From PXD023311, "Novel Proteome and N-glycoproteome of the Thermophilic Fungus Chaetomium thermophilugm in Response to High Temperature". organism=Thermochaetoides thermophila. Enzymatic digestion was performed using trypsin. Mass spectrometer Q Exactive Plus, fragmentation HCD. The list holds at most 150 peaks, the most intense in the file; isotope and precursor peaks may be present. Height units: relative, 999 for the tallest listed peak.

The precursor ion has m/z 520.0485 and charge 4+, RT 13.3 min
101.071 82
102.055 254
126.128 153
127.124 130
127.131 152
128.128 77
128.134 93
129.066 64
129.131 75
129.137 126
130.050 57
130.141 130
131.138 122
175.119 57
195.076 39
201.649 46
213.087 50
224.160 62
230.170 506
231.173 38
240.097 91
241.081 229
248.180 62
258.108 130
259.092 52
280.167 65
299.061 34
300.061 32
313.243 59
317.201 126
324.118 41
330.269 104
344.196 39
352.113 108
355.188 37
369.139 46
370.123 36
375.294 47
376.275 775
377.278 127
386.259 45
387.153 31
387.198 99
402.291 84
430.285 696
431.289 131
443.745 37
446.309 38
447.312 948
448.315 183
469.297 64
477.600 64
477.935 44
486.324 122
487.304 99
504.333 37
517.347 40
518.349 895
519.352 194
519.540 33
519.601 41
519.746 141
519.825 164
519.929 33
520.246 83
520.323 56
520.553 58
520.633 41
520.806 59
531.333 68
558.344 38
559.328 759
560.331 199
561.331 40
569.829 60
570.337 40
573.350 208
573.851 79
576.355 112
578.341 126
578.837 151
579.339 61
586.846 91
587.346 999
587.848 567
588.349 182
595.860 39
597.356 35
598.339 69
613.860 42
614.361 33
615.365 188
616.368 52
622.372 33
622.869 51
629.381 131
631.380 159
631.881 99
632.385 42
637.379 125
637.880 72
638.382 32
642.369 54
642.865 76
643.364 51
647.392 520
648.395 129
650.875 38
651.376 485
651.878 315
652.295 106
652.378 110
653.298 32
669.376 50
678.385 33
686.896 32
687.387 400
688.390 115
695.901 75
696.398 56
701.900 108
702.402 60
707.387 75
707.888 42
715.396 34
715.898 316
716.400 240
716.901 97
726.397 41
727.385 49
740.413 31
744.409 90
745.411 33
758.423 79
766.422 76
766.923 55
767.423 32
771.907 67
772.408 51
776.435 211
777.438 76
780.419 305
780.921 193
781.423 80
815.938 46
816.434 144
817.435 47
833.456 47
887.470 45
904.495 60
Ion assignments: y1+ +K[TMT6plex] (376.275), y2+ +A (447.312), y2++ (224.160), y3+ +A (518.349), y4+ +E (647.392), y5+ +E (776.435), y6+ +Q (904.495), y7++ +K[TMT6plex] (631.380), y8++ +E (695.901), b1+ +[TMT6plex]-S (317.201), b2+ +I (430.285), b3+ +E (559.328), b4+ +Q (687.387), b5+ +E (816.434), b6++ +K[TMT6plex] (587.346), b7++ +Q (651.376), b8++ +E (715.898), b9++ +E (780.419), b10++ +A (815.938), y4-H2O+ (629.381), y5-H2O+ (758.423), y6-NH3+ (887.470), y6-H2O++ (443.745), y7-H2O++ (622.372), y7-NH3++ (622.869), y8-H2O++ (686.896), b4-H2O+ (669.376), b6-H2O++ (578.341), b6-NH3++ (578.837), b7-H2O++ (642.369), b7-NH3++ (642.865), b8-NH3++ (707.387), b9-NH3++ (771.907), a2+ (402.291), a3+ (531.333), int EQ-H2O (240.097), int EE-H2O (241.081), int EQ (258.108), int EE (259.092), int EQE-H2O (369.139), int EQE (387.153), int EK[TMT6plex]-H2O (469.297), int K[TMT6plex]Q (486.324), int EK[TMT6plex] (487.304), int QEK[TMT6plex]-H2O (597.356), int QEK[TMT6plex] (615.365), int EQEK[TMT6plex] (744.409), imm. Q (101.071), imm. E (102.055), tag ion (230.170), tag reporter (126.128), tag reporter (127.124), tag reporter (127.131), tag reporter (128.128), tag reporter (128.134), tag reporter (129.131), tag reporter (129.137), tag reporter (130.141), tag reporter (131.138), tag ion isotope (231.173), y1+ isotope (377.278), b2+ isotope (431.289), y2+ isotope (448.315), y3+ isotope (519.352), b3+ isotope (560.331), b3+ 2nd isotope (561.331), b6-NH3++ isotope (579.339), b6++ isotope (587.848), b6++ 2nd isotope (588.349), int QEK[TMT6plex] isotope (616.368), y7++ isotope (631.881), y7++ 2nd isotope (632.385), b7-NH3++ isotope (643.364), y4+ isotope (648.395), b7++ isotope (651.878), b7++ 2nd isotope (652.378), b4+ isotope (688.390), y8++ isotope (696.398), b8-NH3++ isotope (707.888), b8++ isotope (716.400), b8++ 2nd isotope (716.901), int EQEK[TMT6plex] isotope (745.411), b9-NH3++ isotope (772.408), y5+ isotope (777.438), b9++ isotope (780.921), b9++ 2nd isotope (781.423), b5+ isotope (817.435)
ID: [TMT6plex]-SIEQEK[TMT6plex]QEEAAK[TMT6plex], 0.99
Calculated mass: 2076.1671 Da
Share of listed intensity explained: 80%
Cleavages seen: 11 of 11
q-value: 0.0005
Source protein: Proteasome subunit alpha type (CTHT_0069850, G0SHF6)
Species: Chaetomium thermophilum
Measured neutral mass: 2076.165 Da